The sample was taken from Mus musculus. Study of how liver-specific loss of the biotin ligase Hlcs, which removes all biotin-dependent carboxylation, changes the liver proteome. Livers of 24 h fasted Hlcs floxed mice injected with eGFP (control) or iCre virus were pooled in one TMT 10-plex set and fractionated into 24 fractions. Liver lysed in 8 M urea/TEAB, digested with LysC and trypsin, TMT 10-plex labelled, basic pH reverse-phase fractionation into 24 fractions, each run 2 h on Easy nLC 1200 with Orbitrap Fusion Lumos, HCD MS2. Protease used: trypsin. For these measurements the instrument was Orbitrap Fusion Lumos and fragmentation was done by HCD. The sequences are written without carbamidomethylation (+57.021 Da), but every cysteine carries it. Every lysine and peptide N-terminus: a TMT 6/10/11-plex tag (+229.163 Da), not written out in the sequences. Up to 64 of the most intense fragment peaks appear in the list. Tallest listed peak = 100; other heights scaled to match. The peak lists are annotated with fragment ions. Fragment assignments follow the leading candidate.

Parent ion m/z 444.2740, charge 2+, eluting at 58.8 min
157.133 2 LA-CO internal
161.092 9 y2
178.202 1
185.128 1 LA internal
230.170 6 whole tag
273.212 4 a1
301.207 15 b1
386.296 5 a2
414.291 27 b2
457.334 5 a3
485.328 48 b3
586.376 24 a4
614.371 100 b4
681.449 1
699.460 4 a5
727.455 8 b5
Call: ALAELAA
P(correct): 95%
Close rivals: nothing close
PTMs: only the fixed ones
Molecular formula: C37[13C]4H71N8[15N]O12
Monoisotopic mass: 886.5327 Da